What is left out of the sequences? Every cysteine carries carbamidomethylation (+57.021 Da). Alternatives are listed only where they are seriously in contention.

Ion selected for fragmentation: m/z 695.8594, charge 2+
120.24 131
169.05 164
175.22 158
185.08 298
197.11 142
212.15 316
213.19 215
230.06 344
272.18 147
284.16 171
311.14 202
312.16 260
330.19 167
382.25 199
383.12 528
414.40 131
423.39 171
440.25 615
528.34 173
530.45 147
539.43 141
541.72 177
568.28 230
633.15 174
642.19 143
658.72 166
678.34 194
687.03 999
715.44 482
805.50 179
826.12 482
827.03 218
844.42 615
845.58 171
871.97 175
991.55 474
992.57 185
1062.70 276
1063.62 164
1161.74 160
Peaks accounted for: 175.22 is y1; 272.18 is y2; 440.25 is y4; 568.28 is y5; 715.44 is y6; 844.42 is y7; 991.55 is y8; 1161.74 is y10; 230.06 is b2; 212.15 is b2-H2O; 311.14 is b3-H2O; 312.16 is b3-NH3; 382.25 is b4-H2O; 383.12 is b4-NH3; 687.03 is parent-H2O^2; 845.58 is y7+i; 992.57 is y8+i
Match: QTVAFEFQPAPR - 0.99
Modified residues: none | Molecular formula: C64H95N17O18 | Monoisotopic mass: 1389.7041 Da | Observed mass: 1389.704 Da | Order not shown by the fragments: Q1-T2, V3-A4, P9-A10

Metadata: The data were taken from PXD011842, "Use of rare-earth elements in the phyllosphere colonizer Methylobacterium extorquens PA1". The sample derives from Methylorubrum extorquens PA1. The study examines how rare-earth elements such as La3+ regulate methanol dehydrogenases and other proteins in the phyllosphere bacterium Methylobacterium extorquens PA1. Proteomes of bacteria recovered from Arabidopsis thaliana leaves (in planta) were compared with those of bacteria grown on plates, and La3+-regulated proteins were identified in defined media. Sample details: strain: PA1; material: bacterial cells. Proteins were proteolysed with trypsin. The mass spectrometer used was Orbitrap Fusion, with HCD as the fragmentation method. Low-resolution MS/MS; allow 0.5 m/z on fragment masses.